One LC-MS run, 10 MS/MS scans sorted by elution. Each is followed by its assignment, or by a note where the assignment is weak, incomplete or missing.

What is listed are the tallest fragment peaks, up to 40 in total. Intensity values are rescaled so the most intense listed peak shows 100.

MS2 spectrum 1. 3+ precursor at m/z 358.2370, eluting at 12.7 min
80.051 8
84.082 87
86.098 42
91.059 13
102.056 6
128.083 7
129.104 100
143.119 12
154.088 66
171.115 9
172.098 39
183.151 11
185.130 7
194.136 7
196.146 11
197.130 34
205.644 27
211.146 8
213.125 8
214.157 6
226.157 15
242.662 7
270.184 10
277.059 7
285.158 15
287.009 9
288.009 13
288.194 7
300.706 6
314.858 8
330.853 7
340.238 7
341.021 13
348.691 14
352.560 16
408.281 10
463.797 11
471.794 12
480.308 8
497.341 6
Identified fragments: immonium K-NH3 84.08; immonium L/I 86.10; precursor-NH3³⁺ 352.56; y(8)-H2O²⁺ 463.80; y(7)²⁺ 408.28; immonium E 102.06
Potential peptides:
#1 KEAKIRKSL - weak

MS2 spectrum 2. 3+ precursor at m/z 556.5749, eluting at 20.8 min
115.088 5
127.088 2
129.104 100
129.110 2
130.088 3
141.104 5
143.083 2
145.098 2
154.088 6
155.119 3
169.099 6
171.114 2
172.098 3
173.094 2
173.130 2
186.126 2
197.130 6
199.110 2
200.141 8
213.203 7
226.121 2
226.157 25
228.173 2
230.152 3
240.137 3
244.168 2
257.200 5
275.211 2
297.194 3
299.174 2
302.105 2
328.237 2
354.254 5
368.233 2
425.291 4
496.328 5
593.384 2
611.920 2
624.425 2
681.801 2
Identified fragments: none
Potential peptides: unidentified

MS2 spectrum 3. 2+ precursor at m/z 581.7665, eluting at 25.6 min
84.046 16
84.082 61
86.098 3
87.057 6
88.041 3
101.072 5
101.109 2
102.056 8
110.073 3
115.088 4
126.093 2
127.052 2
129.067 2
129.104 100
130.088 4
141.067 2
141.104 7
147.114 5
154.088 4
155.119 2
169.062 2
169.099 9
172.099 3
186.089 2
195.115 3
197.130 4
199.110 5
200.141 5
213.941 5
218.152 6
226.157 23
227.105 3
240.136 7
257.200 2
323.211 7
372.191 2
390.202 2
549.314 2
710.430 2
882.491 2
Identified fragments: none
Potential peptides: unassigned

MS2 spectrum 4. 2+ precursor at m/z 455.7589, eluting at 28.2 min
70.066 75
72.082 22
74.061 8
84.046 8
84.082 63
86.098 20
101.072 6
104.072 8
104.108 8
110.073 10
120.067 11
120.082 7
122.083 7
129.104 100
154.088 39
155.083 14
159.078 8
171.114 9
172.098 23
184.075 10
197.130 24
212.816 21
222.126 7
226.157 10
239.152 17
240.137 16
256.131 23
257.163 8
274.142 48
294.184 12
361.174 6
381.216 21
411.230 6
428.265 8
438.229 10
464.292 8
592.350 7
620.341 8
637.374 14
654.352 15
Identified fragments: immonium P 70.07; immonium K-NH3 84.08; y(3) 274.14; y(3)-H2O 256.13; immonium V 72.08; int(PPVS) 381.22; b(2)-H2O 239.15; b(2)-NH3 240.14; y(7) 654.35; b(6) 637.37; int(PPV) 294.18; y(1) 120.07; b(6)-NH3 620.34; immonium T 74.06; b(2) 257.16; y(2)-H2O 159.08; immonium Q-NH3 84.05; immonium Q 101.07; y(4) 361.17
Potential peptides:
#1 KQPPVSPGT - strong

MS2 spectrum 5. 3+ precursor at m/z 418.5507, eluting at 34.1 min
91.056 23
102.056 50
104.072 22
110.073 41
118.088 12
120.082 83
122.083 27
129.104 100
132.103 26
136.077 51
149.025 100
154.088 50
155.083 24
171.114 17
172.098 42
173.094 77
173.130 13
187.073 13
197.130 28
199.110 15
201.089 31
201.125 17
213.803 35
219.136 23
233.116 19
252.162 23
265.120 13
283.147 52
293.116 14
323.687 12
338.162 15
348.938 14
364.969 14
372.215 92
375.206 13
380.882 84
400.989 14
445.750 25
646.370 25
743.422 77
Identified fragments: y(6)²⁺ 372.22; immonium F 120.08; a(2) 173.09; y(6) 743.42; immonium Y 136.08; immonium E 102.06; b(2) 201.09; y(5) 646.37; y(7)²⁺ 445.75; y(5)²⁺ 323.69
Potential peptides:
#1 AEYFPTKNRQ - moderate

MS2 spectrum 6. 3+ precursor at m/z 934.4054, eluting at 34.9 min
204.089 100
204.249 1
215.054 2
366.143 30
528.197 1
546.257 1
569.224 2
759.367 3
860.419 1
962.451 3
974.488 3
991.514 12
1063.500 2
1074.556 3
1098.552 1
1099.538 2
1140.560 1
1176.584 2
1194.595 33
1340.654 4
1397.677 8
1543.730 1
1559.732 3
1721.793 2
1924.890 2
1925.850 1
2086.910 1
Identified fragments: none
Potential peptides: no peptide assigned

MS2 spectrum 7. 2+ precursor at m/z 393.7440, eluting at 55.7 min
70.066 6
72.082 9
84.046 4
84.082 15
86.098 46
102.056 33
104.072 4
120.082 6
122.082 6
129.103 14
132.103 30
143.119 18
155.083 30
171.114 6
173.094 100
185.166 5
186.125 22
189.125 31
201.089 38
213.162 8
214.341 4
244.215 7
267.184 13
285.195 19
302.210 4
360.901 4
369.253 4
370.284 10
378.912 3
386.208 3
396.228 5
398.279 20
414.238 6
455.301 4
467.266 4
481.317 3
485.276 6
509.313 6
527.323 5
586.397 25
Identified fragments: a(2) 173.09; immonium L/I 86.10; b(2) 201.09; immonium E 102.06; y(2) 189.13; y(1) 132.10; y(6) 586.40; int(GK) 186.13; int(GKVI) 398.28; int(GKV) 285.20; immonium K-NH3 84.08; immonium V 72.08; int(VI) 213.16; int(EGKV) 414.24; y(2)-H2O 171.11; b(5) 485.28; int(VI-CO) 185.17; y(3) 302.21; immonium E-H2O 84.05; b(5)-H2O 467.27; b(4) 386.21
Potential peptides:
#1 AEGKVIGL - strong

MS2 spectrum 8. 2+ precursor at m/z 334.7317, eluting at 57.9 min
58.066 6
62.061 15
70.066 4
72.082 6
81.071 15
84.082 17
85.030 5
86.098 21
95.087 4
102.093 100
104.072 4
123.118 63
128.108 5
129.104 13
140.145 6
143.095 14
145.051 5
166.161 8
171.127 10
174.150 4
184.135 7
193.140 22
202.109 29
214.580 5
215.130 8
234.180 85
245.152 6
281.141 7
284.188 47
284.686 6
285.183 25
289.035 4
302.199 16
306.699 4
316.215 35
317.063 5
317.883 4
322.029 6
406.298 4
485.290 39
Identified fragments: none
Potential peptides: unidentified

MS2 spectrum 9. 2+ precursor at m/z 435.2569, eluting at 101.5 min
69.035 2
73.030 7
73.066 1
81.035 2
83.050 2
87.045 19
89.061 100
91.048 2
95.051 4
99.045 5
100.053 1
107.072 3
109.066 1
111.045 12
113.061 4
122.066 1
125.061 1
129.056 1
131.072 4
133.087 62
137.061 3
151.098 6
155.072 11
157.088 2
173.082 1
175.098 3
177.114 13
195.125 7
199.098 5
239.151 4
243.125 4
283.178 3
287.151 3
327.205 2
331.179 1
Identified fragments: none
Potential peptides: unidentified

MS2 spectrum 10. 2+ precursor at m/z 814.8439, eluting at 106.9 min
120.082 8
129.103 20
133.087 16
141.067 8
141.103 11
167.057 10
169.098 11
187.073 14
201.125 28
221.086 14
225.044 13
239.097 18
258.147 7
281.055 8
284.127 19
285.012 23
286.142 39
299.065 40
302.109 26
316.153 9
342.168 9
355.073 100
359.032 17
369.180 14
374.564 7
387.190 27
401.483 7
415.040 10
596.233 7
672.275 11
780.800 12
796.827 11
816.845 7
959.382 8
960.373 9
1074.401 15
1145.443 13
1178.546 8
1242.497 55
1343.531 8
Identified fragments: none
Potential peptides: unidentified

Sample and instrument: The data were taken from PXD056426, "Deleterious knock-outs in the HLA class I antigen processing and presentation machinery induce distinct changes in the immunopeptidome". The analysed material came from Homo sapiens. The study examines how knocking out single genes of the HLA class I antigen processing and presentation machinery (B2M, TAP1, TAP2, TAPBP, IRF2, PDIA3, ERAP1, GANAB, SPPL3, CANX, CALR) in isogenic HAP1 cells changes the presented immunopeptidome compared with wild type cells. Three biological replicates per clone were immunoprecipitated for HLA-I peptides and measured by DDA and DIA, alongside shotgun proteomics. Recorded for this sample: strain: HAP1; material: cultured cells; extract: HLA class I immunopeptides (W6/32 immunoprecipitation). Sample preparation did not include digestion with a protease. These are HCD spectra acquired on Q Exactive HF.